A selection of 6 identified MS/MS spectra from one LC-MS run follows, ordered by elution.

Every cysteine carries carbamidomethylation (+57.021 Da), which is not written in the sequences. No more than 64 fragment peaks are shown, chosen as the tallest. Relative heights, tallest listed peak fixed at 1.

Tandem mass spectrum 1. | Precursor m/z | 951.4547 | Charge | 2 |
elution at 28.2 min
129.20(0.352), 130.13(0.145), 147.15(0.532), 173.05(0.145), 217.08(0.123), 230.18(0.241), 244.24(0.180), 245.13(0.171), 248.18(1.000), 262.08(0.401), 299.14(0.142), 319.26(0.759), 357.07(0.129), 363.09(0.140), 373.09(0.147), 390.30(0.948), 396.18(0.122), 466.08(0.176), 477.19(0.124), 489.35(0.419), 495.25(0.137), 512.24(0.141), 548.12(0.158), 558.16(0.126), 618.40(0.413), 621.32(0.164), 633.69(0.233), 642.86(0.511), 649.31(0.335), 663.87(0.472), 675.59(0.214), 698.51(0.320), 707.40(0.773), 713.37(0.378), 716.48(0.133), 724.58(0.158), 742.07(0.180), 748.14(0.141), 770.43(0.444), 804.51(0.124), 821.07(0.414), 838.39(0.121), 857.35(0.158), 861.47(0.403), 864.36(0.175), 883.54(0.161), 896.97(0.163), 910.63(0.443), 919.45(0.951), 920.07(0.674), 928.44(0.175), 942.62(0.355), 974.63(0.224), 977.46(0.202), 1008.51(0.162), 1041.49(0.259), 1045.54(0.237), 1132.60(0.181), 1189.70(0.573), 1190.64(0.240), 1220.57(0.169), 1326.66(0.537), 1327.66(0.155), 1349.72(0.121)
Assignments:
y1+ +K	147.15
y2+ +T	248.18
y3+ +A	319.26
y4+ +A	390.30
y5+ +V	489.35
y6+ +E	618.40
y8+ +AD	804.51
y9+ +G	861.47
y10+ +L	974.63
y11+ +A	1045.54
y12+ +S	1132.60
y13+ +G	1189.70
y14+ +H	1326.66
y14++	663.87
y16++ +GV	742.07
y18++ +TG	821.07
b2+ +M(+15.99)N	262.08
b3+ +T	363.09
b5+ +GG	477.19
b7+ +VH	713.37
b9+ +GS	857.35
b10+ +A	928.44
b11+ +L	1041.49
b14++ +GAD	642.86
b15++ +E	707.40
y1-H2O+	129.20
y2-H2O+	230.18
y7-NH3+	716.48
b2-H2O+	244.24
b8+ or y17++	770.43
precursor-H2O++	942.62
y13+ M+1	1190.64
y14+ M+1	1327.66
Peptide: M(+15.99)NTGGVHGSALGADEVAATK (confidence 0.99)
Formula: C77H128N24O30S
Protein: Transketolase (tkt, A0QWY0)
Position in protein: 277-296
Precursor neutral mass: 1900.895 Da

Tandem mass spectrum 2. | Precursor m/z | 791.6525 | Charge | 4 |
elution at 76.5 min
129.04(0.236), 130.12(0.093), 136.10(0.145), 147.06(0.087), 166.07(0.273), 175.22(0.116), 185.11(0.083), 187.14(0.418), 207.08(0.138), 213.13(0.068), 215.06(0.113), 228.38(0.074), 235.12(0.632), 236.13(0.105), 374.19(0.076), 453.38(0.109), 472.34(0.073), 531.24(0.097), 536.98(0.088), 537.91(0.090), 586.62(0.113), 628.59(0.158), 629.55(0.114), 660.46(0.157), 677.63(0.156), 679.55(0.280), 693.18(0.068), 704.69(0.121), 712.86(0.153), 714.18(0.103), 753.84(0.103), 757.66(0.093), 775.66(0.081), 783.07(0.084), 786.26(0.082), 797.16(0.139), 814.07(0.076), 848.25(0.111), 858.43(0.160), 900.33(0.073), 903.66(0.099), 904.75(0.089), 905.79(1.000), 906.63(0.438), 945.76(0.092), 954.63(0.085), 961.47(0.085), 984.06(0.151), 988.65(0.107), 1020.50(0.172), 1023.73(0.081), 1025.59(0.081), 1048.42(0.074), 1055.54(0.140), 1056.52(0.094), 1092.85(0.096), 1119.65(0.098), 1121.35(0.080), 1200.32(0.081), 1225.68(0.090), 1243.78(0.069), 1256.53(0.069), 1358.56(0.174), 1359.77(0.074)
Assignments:
y1+ +K	147.06
y4+ +GAV	374.19
y9+	905.79
y9++	453.38
y10+ +D	1020.50
y11+ +V	1119.65
y12+ +H	1256.53
y25++	1358.56
y27+++ +PH	984.06
b2+ +TL	215.06
b17++	954.63
y2-H2O+	228.38
b20-H2O++	1121.35
a2+	187.14
y7+ or y13++	679.55
b17-H2O++ or y26-H2O+++	945.76
y9+ M+1	906.63
Peptide: TLPHPFVDRDMVIVADTHVDPEFGTGAVK (confidence 0.90)
Formula: C142H219N37O43S
Protein: Valine--tRNA ligase (valS, I7G5N8)
Position in protein: 254-282
Precursor neutral mass: 3162.581 Da

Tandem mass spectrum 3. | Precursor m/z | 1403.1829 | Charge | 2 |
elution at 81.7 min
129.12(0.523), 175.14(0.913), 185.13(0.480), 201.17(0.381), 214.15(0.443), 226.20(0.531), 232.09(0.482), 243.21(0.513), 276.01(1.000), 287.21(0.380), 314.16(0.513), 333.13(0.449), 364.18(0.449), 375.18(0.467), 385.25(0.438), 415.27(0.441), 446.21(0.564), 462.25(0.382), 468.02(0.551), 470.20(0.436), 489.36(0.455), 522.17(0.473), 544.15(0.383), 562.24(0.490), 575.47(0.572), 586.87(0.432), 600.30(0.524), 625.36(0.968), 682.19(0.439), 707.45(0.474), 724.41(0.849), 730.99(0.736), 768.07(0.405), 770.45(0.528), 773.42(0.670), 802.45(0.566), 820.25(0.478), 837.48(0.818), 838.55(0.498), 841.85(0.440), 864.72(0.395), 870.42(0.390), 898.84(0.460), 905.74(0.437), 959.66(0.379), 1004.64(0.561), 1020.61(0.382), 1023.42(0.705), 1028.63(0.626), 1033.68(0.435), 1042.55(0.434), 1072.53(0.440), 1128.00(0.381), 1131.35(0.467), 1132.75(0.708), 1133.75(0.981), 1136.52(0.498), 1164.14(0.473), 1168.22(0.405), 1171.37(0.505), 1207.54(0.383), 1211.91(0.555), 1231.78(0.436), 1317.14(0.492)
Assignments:
y3+ +VEK	375.18
y5+ +TV	575.47
b3+ +M(+15.99)QG	333.13
b5+ +YE	625.36
b6+ +V	724.41
b7+ +L	837.48
b8+ +W	1023.42
b9+ +L	1136.52
y1-H2O+	129.12
b2+ or y2+	276.01
b7+ M+1	838.55
Peptide: M(+15.99)QGYEVLWLPGM(+15.99)DHAGIATQTVVEK (confidence 0.90)
Formula: C124H193N31O39S2
Protein: Valine--tRNA ligase (valS, I7G5N8)
Position in protein: 79-103
Precursor neutral mass: 2804.351 Da

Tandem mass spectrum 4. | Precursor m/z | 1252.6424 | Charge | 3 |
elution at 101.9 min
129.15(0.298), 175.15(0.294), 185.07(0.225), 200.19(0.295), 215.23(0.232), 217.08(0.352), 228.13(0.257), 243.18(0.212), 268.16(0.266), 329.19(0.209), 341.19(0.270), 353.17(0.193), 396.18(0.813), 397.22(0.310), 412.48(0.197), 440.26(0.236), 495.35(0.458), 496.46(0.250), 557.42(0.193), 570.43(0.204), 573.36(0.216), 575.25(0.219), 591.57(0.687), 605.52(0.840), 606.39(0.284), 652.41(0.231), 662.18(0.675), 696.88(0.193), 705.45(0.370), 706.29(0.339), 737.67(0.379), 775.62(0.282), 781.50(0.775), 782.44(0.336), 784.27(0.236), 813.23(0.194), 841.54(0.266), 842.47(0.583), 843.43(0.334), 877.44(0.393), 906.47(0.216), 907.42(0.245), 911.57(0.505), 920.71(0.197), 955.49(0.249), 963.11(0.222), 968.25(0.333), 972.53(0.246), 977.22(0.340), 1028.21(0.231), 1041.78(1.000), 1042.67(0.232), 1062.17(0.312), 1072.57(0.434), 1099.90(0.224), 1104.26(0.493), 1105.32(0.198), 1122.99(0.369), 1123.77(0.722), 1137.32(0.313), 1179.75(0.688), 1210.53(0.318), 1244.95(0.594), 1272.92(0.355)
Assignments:
y5+	575.25
y8+ +PGI	842.47
y9+ +L	955.49
y22++	1123.77
b4+	440.26
b7+ +PED	781.50
b10+ +GFS	1072.57
b11++ +H	605.52
b12++ +I	662.18
b13++ +S	705.45
b16++ +TGG	813.23
b17++ +G	841.54
b18++ +A	877.44
b19++ +S	920.71
b20++ +L	977.22
b21++ +E	1041.78
b22++ +Y	1122.99
b23++ +L	1179.75
b25++ +EG	1272.92
b28+++ +KEL	972.53
b32+++	1104.26
b33+++ +V	1137.32
y5-H2O+	557.42
a1+	129.15
b7+ M+1	782.44
y8+ M+1	843.43
Peptide: RLGLPEDGFSHISTGGGASLEYLEGKELPGIQVLES (confidence 0.99)
Formula: C166H263N43O56
Protein: Phosphoglycerate kinase (pgk, A0QWW3)
Position in protein: 373-408
Precursor neutral mass: 3754.905 Da

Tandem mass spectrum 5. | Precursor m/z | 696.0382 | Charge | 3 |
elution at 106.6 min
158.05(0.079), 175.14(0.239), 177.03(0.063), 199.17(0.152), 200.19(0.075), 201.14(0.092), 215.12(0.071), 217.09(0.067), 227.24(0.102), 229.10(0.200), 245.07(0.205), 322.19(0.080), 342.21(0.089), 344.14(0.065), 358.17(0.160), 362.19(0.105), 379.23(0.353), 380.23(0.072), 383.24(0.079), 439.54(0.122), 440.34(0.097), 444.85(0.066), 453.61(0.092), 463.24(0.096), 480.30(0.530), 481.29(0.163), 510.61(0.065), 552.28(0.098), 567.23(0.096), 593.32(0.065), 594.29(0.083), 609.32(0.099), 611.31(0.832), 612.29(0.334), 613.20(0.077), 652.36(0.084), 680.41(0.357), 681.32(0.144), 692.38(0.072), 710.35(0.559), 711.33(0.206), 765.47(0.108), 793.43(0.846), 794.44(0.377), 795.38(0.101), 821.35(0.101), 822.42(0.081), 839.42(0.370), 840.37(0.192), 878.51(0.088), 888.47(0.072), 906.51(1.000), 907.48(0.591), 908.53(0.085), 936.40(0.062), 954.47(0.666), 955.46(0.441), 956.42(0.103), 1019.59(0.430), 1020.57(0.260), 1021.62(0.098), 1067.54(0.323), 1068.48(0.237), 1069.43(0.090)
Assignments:
y1+ +R	175.14
y2+ +F	322.19
y3+ +G	379.23
y4+ +T	480.30
y5+ +M	611.31
y6+ +V	710.35
y7+ +E	839.42
y8+ +D	954.47
y9+ +L	1067.54
b2+ +IT	215.12
b5+ +AEH	552.28
b6+ +G	609.32
b7+ +A	680.41
b8+ +L	793.43
b9+ +L	906.51
b10+ +I	1019.59
b10++	510.61
b11++ +L	567.23
y1-NH3+	158.05
y3-NH3+	362.19
y4-NH3+	463.24
y5-H2O+	593.32
y5-NH3+	594.29
y6-H2O+	692.38
y7-H2O+	821.35
b9-H2O+	888.47
b9-H2O++	444.85
a8+	765.47
y3+ M+1	380.23
y4+ M+1	481.29
y5+ M+1	612.29
b7+ M+1	681.32
y6+ M+1	711.33
b8+ M+1	794.44
y7+ M+1	840.37
b9+ M+1	907.48
y8+ M+1	955.46
b10+ M+1	1020.57
y9+ M+1	1068.48
Peptide: ITAEHGALLILDEVMTGFR (confidence 0.99)
Formula: C93H152N24O28S
Protein: Glutamate-1-semialdehyde 2,1-aminomutase (hemL, A0QR33)
Position in protein: 244-262
Precursor neutral mass: 2085.093 Da

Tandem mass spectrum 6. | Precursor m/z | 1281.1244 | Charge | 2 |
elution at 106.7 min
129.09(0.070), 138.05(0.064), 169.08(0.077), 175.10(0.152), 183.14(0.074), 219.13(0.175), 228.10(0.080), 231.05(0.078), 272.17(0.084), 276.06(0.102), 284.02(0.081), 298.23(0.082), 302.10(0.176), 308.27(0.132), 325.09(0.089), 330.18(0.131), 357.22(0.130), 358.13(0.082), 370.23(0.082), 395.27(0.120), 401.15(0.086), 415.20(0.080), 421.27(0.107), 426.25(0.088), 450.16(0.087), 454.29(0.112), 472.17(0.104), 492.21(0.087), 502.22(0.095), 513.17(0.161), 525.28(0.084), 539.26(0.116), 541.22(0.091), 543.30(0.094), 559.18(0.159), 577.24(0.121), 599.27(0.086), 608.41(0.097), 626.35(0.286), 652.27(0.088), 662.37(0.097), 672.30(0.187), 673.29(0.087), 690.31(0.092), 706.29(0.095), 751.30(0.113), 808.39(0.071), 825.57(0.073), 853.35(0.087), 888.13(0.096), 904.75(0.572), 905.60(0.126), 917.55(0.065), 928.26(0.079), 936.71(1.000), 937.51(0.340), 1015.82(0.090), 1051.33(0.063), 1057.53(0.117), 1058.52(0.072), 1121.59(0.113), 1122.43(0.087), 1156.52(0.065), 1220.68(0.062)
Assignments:
y1+ +R	175.10
y3+ +M(+15.99)V	421.27
y7+	917.55
y9+ +GF	1121.59
y10+ +V	1220.68
y16++	888.13
y17++ +P	936.71
b2+ +TE	231.05
b3+ +A	302.10
b6+ +M(+15.99)AG	577.24
b7+ +L	690.31
b5-H2O+	502.22
b6-H2O+	559.18
b7-H2O+	672.30
a5+	492.21
a7+	662.37
b7-H2O+ M+1	673.29
y9+ M+1	1122.43
Peptide: TEAM(+15.99)AGLPPLSSGLVGFFAYDM(+15.99)VR (confidence 0.90)
Formula: C115H177N27O35S2
Protein: Anthranilate synthase component 1 (trpE, A0QX93)
Position in protein: 131-154
Precursor neutral mass: 2560.234 Da

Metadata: The biological material was derived from Mycolicibacterium smegmatis. Whole-cell proteomics of Mycobacterium smegmatis wild type and a nagA deletion mutant grown in 7H9 medium to mid-exponential phase. The study asks how loss of the GlcNAc-6-P deacetylase NagA changes cell wall related protein abundance. Conditions of this sample: material: whole cells; medium: Middlebrook 7H9; time: mid-exponential phase (OD600 0.8); genotype: nagA deletion mutant. Peptides were produced with trypsin as the protease. Measurements were performed with Orbitrap Fusion as the instrument. Fragment m/z values are accurate only to about 0.5.